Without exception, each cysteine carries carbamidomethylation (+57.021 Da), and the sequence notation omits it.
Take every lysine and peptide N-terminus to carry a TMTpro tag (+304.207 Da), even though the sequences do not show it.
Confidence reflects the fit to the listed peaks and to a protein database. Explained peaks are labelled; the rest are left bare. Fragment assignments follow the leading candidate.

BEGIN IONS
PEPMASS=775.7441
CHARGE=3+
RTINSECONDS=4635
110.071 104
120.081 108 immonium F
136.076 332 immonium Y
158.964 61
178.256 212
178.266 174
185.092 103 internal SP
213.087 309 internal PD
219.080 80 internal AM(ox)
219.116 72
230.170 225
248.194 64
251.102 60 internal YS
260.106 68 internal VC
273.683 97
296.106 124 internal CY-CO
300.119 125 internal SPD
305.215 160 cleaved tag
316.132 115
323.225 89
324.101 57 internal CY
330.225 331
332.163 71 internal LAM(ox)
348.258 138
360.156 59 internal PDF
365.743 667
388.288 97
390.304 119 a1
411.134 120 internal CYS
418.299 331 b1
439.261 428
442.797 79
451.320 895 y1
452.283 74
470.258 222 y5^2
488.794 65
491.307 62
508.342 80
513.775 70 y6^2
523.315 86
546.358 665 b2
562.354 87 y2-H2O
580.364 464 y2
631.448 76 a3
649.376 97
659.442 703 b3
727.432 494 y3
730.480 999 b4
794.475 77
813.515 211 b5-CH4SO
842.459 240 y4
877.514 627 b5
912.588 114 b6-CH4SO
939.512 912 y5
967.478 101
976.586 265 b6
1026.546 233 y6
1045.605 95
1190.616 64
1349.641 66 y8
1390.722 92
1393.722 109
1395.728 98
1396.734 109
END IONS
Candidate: IQLAM(ox)VCYSPDFEK
Chance of being right: 0.99
PTMs: oxidation on M5; Cleavages seen: 12 of 13; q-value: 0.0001; Protein: Glutathione S-transferase Mu 2 (Gstm2, P15626); Residues: 109-122

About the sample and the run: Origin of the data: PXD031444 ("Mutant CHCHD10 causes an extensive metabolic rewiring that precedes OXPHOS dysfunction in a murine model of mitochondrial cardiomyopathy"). Sample: Mus musculus. Recorded for this sample: material: heart. Digestion enzyme: trypsin. Data were collected with HCD fragmentation on Orbitrap Fusion Lumos.